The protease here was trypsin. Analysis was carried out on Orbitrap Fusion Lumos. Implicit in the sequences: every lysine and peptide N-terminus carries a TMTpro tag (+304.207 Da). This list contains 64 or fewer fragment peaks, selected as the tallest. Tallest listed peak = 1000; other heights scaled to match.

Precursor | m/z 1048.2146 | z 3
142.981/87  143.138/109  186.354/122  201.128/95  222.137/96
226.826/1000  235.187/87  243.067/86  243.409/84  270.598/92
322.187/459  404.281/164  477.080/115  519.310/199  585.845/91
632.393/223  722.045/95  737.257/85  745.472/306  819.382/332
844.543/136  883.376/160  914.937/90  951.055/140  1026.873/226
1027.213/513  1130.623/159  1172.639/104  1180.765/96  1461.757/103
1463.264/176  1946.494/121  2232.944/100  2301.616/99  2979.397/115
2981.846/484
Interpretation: VDILVNNAGGGGPKPFDMPM[+15.9949]ADFR - 55%; alternatively VDILVNNAGGGGPKPFDM[+15.9949]PMADFR - 35%
Localization is not certain.
Measured neutral mass: 3141.622 Da
Peaks accounted for, taking the likeliest candidate: 322.187 is y2, 404.281 is b1, 519.310 is b2, 632.393 is b3, 745.472 is b4, 819.382 is y7-CH4SO, 844.543 is b5, 883.376 is y7, 951.055 is b14^2+, 1026.873 is parent-CH4SO^3+, 1027.213 is parent-CH4SO^3+ iso1, 1130.623 is b17^2+